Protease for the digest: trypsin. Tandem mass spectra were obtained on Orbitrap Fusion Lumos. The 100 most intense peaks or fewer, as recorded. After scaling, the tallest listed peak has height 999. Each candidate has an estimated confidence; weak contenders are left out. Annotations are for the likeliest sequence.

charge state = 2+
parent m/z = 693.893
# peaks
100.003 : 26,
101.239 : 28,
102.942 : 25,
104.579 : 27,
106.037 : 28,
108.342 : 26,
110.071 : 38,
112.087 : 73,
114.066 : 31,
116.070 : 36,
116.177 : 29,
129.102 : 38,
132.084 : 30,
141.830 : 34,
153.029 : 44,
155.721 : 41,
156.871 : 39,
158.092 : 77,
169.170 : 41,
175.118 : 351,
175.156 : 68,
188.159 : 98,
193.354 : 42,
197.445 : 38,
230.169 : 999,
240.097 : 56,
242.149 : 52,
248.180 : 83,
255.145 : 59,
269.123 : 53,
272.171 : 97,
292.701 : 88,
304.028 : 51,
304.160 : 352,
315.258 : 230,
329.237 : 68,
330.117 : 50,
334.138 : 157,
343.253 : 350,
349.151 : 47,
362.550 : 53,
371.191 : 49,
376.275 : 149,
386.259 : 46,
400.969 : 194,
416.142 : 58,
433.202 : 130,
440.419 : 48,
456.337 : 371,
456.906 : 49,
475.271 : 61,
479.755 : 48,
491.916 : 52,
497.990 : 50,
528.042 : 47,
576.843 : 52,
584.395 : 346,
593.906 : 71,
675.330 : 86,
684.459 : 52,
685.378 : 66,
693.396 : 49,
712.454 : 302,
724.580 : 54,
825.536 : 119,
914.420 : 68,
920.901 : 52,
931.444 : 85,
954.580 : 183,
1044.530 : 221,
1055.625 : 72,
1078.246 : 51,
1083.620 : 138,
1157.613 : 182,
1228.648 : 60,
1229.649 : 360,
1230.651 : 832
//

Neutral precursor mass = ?
The calculation (m/z − 1.00728) × 2 returns 1385.771 Da.

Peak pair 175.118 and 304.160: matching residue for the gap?
With a residue mass of 129.043, glutamate (E) matches the gap of 129.042.

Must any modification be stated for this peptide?
Reportable modification: yes; a TMT 6/10/11-plex tag on the N-terminus.

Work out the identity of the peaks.
m/z 175.12: y1+ +R
m/z 304.16: y2+ +E
m/z 433.20: y3+ +E
m/z 675.33: y5+ +LE
m/z 931.44: y7+ +QQ
m/z 1044.53: y8+ +I
m/z 343.25: b1+ +(tmt)-L
m/z 456.34: b2+ +I
m/z 584.40: b3+ +Q
m/z 712.45: b4+ +Q
m/z 825.54: b5+ +L
m/z 954.58: b6+ +E
m/z 1083.62: b7+ +E
m/z 158.09: y1-NH3+
m/z 914.42: y7-NH3+
m/z 315.26: a1+
m/z 684.46: a4+
m/z 1055.63: a7+
m/z 685.38: precursor-NH3++
m/z 371.19: QLE internal
m/z 112.09: imm(R-NH3)
m/z 230.17: cleaved tag

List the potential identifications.
(tmt)-LIQQLEEER
Estimated probability: 0.99